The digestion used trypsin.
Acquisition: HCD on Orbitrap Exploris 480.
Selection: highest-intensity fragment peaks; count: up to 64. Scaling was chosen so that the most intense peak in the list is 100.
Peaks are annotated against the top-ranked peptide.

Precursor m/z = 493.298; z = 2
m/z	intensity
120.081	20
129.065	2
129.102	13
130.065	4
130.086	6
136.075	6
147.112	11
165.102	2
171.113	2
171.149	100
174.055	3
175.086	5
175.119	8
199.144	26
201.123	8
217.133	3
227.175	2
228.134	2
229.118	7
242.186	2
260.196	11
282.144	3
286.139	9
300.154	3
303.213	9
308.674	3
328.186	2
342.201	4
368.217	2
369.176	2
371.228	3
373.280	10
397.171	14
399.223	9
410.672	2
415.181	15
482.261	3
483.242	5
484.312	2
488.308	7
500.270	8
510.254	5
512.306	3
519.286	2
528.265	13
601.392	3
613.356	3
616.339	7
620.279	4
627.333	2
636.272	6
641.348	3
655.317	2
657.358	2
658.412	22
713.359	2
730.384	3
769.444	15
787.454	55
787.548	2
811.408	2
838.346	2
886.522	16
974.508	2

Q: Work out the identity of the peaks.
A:
y1 +K	147.112
y2 +L	260.196
y3 +L	373.280
y4 +D	488.308
y5 +L	601.392
y6 +G	658.412
y7 +E	787.454
y8 +V	886.522
b2 +VV	199.144
b3 +E	328.186
y1-H2O	129.102
y1-NH3	130.086
y2-H2O	242.186
y7-H2O	769.444
a2	171.149
internal GL	171.113
internal VE-CO	201.123
internal LL	227.175
internal VE	229.118
internal EGL-H2O	282.144
internal VEG	286.139
internal EGL	300.154
internal LDL	342.201
internal VEGL	399.223
internal EGLD	415.181

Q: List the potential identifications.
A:
#1 VVEGLDLLK	99%
Likely co-fragmented peptide: AGVQEIHFLPFNPTDKR, 4+, precursor 493.01. Ions: b2 129.065, y1 175.119, b3 228.134, y2 303.213, y4 519.286, y5 616.339, y6 730.384, y8 974.508